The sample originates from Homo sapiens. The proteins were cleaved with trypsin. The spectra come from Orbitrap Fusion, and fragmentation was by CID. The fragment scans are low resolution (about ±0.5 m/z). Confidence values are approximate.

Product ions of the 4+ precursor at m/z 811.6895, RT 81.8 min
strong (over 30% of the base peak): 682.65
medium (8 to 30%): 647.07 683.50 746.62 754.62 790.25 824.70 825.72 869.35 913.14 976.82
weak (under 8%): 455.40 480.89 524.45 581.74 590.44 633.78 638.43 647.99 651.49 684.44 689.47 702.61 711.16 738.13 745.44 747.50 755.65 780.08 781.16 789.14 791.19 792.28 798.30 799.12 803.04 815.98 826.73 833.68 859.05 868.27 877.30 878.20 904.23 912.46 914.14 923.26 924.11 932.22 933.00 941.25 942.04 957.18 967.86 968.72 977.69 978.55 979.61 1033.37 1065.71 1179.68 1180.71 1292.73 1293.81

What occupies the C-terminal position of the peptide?
The residue is lysine (K).

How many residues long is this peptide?
Number of residues: 27.

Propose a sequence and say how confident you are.
[TMT6plex]-SLTSATSTSNIQSSASQPPRPQQGQVK[TMT6plex] (prob. 99%)

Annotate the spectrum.
647.07: b11(2+) | 682.65: y10(2+) | 689.47: b5 | 746.62: y11(2+) | 754.62: b13(2+) | 790.25: y12(2+) or y20(3+) | 824.70: b15-18(2+) | 869.35: y14(2+) | 912.46: y15(2+) | 976.82: y16(2+) or y26(3+) | 1179.68: b10 | 1292.73: b11 | 1293.81: b11+i